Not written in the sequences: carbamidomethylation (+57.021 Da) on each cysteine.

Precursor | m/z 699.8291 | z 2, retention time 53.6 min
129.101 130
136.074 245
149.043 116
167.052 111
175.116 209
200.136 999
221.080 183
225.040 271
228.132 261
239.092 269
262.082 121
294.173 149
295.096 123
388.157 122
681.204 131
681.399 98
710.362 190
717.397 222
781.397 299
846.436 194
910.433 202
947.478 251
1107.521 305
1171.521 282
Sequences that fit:
- NICTEAGM[+15.9949]FAIR	probable
Modified residues: oxidation on M8; Calculated monoisotopic mass: 1397.6432 Da; Explained intensity: 62%; Backbone bonds with an ion: 6 of 11; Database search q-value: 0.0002; Residues whose order the peaks leave open: N1-I2, G7-I11
Explained peaks:
175.116	y1
710.362	y6
781.397	y7
910.433	y8
1171.521	y10
228.132	b2
388.157	b3
717.397	y7-CH4SO
846.436	y8-CH4SO
1107.521	y10-CH4SO
200.136	a2
262.082	int CT

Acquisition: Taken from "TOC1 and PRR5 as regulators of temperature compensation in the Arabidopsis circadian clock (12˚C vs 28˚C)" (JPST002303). Sampled organism(s): Arabidopsis thaliana. Proteolysis: trypsin. MS instrument: Orbitrap Exploris 480 | fragmentation: HCD.